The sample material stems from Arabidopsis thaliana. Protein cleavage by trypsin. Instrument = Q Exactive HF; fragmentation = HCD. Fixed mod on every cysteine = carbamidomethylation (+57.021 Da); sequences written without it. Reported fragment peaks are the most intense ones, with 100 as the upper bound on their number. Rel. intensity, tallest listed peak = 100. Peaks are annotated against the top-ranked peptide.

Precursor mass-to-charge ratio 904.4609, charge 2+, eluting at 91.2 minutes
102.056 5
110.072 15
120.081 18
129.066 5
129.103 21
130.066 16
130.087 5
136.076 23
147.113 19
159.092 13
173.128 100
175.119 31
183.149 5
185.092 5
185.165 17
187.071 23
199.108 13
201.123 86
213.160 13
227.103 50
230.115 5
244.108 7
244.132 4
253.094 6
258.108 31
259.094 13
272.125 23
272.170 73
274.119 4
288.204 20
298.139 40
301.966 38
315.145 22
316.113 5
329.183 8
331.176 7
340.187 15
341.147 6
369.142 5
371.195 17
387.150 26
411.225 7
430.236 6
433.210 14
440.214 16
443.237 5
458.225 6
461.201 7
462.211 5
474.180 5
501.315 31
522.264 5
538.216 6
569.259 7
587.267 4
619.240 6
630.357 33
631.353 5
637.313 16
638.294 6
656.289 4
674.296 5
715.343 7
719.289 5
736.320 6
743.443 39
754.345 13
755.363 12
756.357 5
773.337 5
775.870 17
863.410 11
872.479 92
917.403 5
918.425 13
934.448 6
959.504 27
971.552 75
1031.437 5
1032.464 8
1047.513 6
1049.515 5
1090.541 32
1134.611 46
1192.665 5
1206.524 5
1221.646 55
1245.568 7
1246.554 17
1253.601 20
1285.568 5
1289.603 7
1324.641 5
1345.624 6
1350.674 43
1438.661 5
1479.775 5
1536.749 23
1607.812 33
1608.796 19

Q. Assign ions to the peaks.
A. 175.119 y1 | 288.204 y2 | 501.315 y4 | 630.357 y5 | 743.443 y6 | 872.479 y7 | 971.552 y8 | 1134.611 y9 | 1221.646 y10 | 1350.674 y11 | 1536.749 y13 | 1607.812 y14 | 201.123 b2 | 329.183 b4 | 458.225 b5 | 587.267 b6 | 674.296 b7 | 440.214 b5-H2O | 569.259 b6-H2O | 656.289 b7-H2O | 918.425 b9-H2O | 1289.603 b12-H2O | 173.128 a2 | 129.066 int AG | 185.165 int VI-CO | 187.071 int GE | 213.160 int VI | 258.108 int AGE | 316.113 int GEE | 387.150 int AGEE | 102.056 imm(E) | 136.076 imm(Y)

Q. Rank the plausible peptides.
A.
1. TVAGEESYVELENVIR 0.99
Looks chimeric with: EEPEAYMSPAMDAVLR/2 at m/z 904.92, with 259.094 b2 | 719.289 b6 | 959.504 y9 | 1090.541 y10 | 1253.601 y11 | 1324.641 y12